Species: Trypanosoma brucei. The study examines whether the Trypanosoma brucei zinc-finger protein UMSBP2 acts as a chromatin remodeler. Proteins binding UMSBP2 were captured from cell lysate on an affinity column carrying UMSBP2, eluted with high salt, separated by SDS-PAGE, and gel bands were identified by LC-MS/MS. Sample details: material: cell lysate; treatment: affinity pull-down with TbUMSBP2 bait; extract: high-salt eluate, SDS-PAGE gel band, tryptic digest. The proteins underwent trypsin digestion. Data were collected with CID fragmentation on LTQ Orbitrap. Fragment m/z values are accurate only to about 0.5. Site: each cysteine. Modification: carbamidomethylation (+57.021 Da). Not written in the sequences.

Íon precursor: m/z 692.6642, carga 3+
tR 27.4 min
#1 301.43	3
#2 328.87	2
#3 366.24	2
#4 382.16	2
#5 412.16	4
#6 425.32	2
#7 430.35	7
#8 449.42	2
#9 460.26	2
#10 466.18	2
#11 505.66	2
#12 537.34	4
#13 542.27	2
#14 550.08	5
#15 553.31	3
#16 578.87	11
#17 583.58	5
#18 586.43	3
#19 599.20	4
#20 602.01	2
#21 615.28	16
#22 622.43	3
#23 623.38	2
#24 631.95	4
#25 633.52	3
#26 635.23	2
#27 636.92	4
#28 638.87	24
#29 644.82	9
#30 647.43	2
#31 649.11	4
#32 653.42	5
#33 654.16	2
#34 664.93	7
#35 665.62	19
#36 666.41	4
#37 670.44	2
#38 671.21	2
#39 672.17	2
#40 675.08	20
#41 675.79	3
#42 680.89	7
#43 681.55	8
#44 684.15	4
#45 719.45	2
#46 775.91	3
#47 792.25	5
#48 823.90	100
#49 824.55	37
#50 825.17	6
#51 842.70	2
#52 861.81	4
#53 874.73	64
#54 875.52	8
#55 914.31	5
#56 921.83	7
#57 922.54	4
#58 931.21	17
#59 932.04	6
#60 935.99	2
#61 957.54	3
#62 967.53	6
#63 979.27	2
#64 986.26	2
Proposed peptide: GSALTPISM[Oxidation]ESGNFDSKYR [confident, 99%]
PTMs: oxidation on M9
Precursor error: +3.8 ppm
Source protein: Phosphotransferase (Tb10.70.5800, Q38C41)
Residues: 260-278
Residues the ladder does not order: G1-S2, P6-S8, M9-D15, S16-R19
Fragment matches: 430.35 = b5; 553.31 = y4; 638.87 = y17-H2O+++; 644.82 = y17+++; 675.08 = y11++; 823.90 = y14++; 874.73 = y15++; 931.21 = y16++